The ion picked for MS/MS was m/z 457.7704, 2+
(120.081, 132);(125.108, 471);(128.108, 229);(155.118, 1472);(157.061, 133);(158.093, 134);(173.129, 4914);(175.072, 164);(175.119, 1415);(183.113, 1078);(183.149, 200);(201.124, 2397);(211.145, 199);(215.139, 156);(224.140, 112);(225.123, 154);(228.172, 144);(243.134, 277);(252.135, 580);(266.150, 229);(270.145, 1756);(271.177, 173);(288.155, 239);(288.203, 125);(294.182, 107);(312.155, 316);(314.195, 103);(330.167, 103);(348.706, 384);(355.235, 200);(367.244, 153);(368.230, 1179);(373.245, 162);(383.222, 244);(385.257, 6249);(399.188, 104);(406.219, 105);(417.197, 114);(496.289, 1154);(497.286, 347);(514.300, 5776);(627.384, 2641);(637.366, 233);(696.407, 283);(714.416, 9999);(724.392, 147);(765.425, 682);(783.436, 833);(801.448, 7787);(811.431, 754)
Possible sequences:
- LSSIEPLR: 99%
Modified residues: none
Molecular formula: C40H71N11O13
Calculated monoisotopic mass: 913.5233 Da
Mass error: +3.2 ppm
Matched intensity: 89%
Matched peaks: internal SS-H2O (157.061) | y1-NH3 (158.093) | a2 (173.129) | internal SS (175.072) | y1 (175.119) | b2-H2O (183.113) | internal PL-CO (183.149) | b2 (201.124) | internal PL (211.145) | internal IE-CO (215.139) | internal IE-H2O (225.123) | internal IE (243.134) | b3-H2O (270.145) | y2-NH3 (271.177) | b3 (288.155) | y2 (288.203) | internal SIE-H2O (312.155) | y5^2 (314.195) | internal SIE (330.167) | y6-H2O^2 (348.706) | y3-H2O (367.244) | y3-NH3 (368.230) | y3 (385.257) | internal SSIE (417.197) | y4-H2O (496.289) | y4 (514.300) | y5 (627.384) | y6-H2O (696.407) | y6 (714.416) | y7-H2O (783.436) | y7 (801.448)

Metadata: The sample was sourced from Homo sapiens. The data were collected using HCD fragmentation.